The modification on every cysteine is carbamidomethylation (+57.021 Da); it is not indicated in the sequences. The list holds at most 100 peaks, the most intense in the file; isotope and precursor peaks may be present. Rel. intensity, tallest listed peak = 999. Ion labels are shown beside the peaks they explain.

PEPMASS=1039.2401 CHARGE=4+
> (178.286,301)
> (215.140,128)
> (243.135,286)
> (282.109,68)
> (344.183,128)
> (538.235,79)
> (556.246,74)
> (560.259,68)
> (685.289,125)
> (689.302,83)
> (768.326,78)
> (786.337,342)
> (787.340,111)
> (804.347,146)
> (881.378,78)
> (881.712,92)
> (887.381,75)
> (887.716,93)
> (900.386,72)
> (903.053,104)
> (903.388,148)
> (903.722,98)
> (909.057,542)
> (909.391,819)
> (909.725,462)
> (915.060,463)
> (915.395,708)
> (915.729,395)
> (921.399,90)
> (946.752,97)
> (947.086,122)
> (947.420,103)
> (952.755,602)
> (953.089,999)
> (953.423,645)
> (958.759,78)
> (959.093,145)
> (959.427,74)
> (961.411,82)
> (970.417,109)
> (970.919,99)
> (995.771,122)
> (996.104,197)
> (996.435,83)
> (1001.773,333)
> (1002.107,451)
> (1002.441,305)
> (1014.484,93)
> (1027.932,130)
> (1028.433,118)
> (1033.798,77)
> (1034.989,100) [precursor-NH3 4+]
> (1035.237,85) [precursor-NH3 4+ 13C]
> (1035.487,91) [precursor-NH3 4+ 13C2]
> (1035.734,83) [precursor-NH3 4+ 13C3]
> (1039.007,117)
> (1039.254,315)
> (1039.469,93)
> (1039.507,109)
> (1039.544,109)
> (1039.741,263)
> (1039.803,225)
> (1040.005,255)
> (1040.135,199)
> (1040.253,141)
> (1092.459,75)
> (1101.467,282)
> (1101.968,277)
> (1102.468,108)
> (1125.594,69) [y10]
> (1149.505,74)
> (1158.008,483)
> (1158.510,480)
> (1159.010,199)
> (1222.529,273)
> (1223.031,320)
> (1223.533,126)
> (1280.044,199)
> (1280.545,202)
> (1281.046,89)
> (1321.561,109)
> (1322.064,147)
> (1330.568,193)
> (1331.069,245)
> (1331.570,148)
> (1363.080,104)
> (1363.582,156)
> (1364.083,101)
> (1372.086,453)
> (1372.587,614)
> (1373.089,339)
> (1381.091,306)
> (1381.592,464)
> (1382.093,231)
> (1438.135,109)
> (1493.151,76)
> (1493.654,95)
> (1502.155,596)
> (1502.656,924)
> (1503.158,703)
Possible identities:
1. CM[Oxidation]DQFPVDVYQGGAGTSVNMNTNEVLANIGLELMGHQK: 0.50
Precursor neutral mass: 4152.931 Da

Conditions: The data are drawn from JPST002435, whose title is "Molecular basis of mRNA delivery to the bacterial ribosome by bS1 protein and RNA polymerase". Taxonomy: Escherichia coli. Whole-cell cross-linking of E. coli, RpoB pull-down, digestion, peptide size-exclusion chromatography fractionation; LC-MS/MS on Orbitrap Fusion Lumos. The peptides result from digestion with trypsin. Recorded with HCD fragmentation (instrument: Orbitrap Fusion Lumos).